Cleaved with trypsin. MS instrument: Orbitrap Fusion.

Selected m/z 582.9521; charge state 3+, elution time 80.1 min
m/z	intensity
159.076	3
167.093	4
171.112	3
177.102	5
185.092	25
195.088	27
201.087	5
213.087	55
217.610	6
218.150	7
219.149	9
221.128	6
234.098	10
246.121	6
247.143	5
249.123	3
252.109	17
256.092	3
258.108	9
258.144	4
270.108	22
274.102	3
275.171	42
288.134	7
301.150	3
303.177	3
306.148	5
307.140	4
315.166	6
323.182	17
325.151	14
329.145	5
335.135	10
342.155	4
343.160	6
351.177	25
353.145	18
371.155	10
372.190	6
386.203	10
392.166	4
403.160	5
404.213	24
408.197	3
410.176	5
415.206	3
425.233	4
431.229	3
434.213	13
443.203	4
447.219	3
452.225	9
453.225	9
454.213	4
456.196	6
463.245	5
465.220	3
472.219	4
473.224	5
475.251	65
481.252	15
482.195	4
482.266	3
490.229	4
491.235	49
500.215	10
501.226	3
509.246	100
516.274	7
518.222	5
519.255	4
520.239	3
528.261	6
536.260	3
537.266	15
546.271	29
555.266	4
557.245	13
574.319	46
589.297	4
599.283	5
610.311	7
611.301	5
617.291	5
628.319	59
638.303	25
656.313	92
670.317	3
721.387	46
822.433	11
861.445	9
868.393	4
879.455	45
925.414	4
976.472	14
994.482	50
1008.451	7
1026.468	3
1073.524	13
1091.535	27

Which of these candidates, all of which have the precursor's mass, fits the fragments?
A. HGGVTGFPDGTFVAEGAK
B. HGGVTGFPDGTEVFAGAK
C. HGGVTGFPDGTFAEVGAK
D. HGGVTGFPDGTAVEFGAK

A
Matched b and y ions per candidate: 20 for A, 18 for B, 18 for C and 17 for D.

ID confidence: very high, 99%
Peak annotations: 218.150 (y2+ +AK) | 275.171 (y3+ +G) | 404.213 (y4+ +E) | 475.251 (y5+ +A) | 574.319 (y6+ +V) | 721.387 (y7+ +F) | 822.433 (y8+ +T) | 879.455 (y9+ +G) | 994.482 (y10+ +D) | 1091.535 (y11+ +P) | 546.271 (y11++) | 195.088 (b2+ +HG) | 252.109 (b3+ +G) | 351.177 (b4+ +V) | 452.225 (b5+ +T) | 509.246 (b6+ +G) | 656.313 (b7+ +F) | 868.393 (b9+ +PD) | 925.414 (b10+ +G) | 1026.468 (b11+ +T) | 258.144 (y3-NH3+) | 386.203 (y4-H2O+) | 861.445 (y9-H2O+) | 431.229 (y9-H2O++) | 976.472 (y10-H2O+) | 1073.524 (y11-H2O+) | 537.266 (y11-H2O++) | 234.098 (b3-H2O+) | 434.213 (b5-H2O+) | 217.610 (b5-H2O++) | 491.235 (b6-H2O+) | 246.121 (b6-H2O++) | 638.303 (b7-H2O+) | 1008.451 (b11-H2O+) | 167.093 (a2+) | 323.182 (a4+) | 481.252 (a6+) | 628.319 (a7+) | 159.076 (internal-TG) | 171.112 (internal-VA) | 185.092 (internal-PD-CO) | 201.087 (internal-AE) | 213.087 (internal-PD) | 219.149 (internal-FV-CO) | 221.128 (internal-TF-CO) | 247.143 (internal-FV) | 249.123 (internal-TF) | 256.092 (internal-DGT-H2O) | 258.108 (internal-AEG) | 270.108 (internal-PDG) | 274.102 (internal-DGT) | 315.166 (internal-GGVT) | 329.145 (internal-AEGA) | 371.155 (internal-PDGT) | 518.222 (internal-PDGTF) | 617.291 (internal-PDGTFV)